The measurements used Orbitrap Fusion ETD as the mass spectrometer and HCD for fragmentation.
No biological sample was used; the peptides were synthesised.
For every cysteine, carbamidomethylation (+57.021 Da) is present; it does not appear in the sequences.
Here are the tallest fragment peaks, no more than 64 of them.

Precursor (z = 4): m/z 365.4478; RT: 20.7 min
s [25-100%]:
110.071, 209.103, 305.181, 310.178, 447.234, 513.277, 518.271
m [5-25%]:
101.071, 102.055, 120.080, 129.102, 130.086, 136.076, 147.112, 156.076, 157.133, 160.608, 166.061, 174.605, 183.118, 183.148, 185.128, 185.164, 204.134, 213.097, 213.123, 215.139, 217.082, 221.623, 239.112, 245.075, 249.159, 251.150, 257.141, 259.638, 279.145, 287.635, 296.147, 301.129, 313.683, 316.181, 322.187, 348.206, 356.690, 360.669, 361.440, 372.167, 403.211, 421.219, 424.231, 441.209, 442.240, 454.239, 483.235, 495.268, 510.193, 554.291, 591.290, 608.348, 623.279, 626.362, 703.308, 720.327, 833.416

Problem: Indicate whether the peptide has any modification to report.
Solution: No, none to report.

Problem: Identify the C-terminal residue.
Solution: Lysine (K)

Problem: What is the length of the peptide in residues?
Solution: 13 amino acid residues.

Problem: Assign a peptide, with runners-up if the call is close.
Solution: PIHQDELLAHTGK
P(correct): 99%

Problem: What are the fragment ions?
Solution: 101.071 (Imm-Q), 102.055 (Imm-E), 110.071 (Imm-H), 129.102 (y1-H2O), 130.086 (y1-NH3), 147.112 (y1), 157.133 (LA-CO internal), 174.605 (b3 2+), 183.148 (a2), 185.128 (LA internal), 204.134 (y2), 209.103 (AH internal), 217.082 (DE-CO internal), 221.623 (y4 2+), 239.112 (HT internal), 245.075 (DE internal), 251.150 (IH internal), 257.141 (y5 2+), 287.635 (b5-NH3 2+), 296.147 (b5 2+), 305.181 (y3), 313.683 (y6 2+), 322.187 (LAH internal), 348.206 (b3), 360.669 (b6 2+), 424.231 (y4-H2O), 442.240 (y4), 495.268 (y5-H2O), 510.193 (HQDE internal), 513.277 (y5), 591.290 (b5), 608.348 (y6-H2O), 626.362 (y6), 703.308 (b6-NH3), 720.327 (b6), 833.416 (b7)

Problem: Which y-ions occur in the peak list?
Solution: y1, y2, y3, y4, y5 and y6.

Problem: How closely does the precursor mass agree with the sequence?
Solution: By calculation the m/z is 365.4479, which means an error of -0.4 ppm.

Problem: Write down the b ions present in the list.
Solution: b3, b5, b6 and b7.